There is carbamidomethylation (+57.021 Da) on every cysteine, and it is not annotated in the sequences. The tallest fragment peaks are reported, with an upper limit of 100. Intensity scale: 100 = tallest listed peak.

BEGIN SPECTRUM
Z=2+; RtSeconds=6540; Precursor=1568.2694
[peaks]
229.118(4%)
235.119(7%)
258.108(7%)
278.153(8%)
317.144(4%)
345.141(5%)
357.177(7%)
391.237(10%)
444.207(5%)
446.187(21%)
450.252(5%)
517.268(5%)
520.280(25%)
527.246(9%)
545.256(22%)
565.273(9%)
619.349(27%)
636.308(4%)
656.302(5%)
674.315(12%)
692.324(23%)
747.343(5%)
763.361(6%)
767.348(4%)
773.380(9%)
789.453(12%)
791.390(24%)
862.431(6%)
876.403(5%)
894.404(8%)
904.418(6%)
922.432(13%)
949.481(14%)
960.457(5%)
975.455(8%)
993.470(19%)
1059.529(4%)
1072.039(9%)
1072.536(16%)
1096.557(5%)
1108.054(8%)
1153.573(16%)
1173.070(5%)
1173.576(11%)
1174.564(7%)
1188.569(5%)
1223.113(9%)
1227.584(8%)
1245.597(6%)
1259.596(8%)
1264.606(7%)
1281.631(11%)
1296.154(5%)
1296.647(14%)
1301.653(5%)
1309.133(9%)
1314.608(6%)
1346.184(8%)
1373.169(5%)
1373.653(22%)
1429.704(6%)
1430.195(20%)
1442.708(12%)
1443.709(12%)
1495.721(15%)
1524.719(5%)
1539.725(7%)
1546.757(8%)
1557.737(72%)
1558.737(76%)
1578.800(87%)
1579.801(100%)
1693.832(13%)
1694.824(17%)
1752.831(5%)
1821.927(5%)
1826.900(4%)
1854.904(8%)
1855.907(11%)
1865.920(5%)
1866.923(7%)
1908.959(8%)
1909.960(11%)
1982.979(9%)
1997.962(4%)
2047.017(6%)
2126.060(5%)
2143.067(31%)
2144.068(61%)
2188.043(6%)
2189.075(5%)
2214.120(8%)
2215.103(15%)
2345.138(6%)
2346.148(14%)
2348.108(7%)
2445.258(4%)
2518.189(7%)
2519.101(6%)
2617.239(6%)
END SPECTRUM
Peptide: TSQEVFVMAPHSKDPSIQGFCGIVEIMK (prob. 99%)
Mods: only the fixed ones; Molecular formula: C138H219N35O42S3; Theoretical neutral mass: 3134.5239 Da; Intensity explained: 79%; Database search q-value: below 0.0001; Protein match: Vitellogenin (NEMVEDRAFT_v1g205229, A7S177); Neutral mass: 3134.524 Da; Residues the ladder does not order: T1-Q3, P10-H11, P15-I17, G22-I23, M27-K28
Fragment ions: 229.118 = int(EV) | 235.119 = int(PH) | 258.108 = int(QE) | 278.153 = y2 | 317.144 = b3 | 345.141 = int(SQE) | 357.177 = int(QEV) | 391.237 = y3 | 444.207 = int(SQEV) | 446.187 = b4 | 520.280 = y4 | 527.246 = b5-18 | 545.256 = b5 | 565.273 = int(PHSKD) | 619.349 = y5 | 674.315 = b6-18 | 692.324 = b6 | 773.380 = b7-18 | 789.453 = y7 | 791.390 = b7 | 904.418 = b8-18 | 922.432 = b8 | 949.481 = y8 | 975.455 = b9-18 | 993.470 = b9 | 1072.039 = y19(2+) | 1072.536 = y19(2+) iso1 | 1096.557 = y9 | 1153.573 = y10 | 1173.070 = y21(2+) | 1173.576 = y21(2+) iso1 | 1227.584 = b11 | 1264.606 = y11-17 | 1281.631 = y11 | 1296.154 = y23(2+) | 1314.608 = b12 | 1373.169 = b25(2+) | 1429.704 = b26(2+) | 1430.195 = b26(2+) iso1 | 1442.708 = b13 | 1443.709 = b13 iso1 | 1539.725 = b14-18 | 1557.737 = b14 | 1558.737 = b14 iso1 | 1578.800 = y14 | 1579.801 = y14 iso1 | 1693.832 = y15 | 1694.824 = y15 iso1 | 1821.927 = y16 | 1826.900 = a17 | 1854.904 = b17 | 1855.907 = b17 iso1 | 1908.959 = y17 | 1909.960 = y17 iso1 | 1982.979 = b18 | 2126.060 = y19-17 | 2143.067 = y19 | 2144.068 = y19 iso1 | 2214.120 = y20 | 2345.138 = y21 | 2346.148 = y21 iso1

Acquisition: Sample organism: Nematostella vectensis. Digest: trypsin. Instrument: Q Exactive (fragmentation by HCD).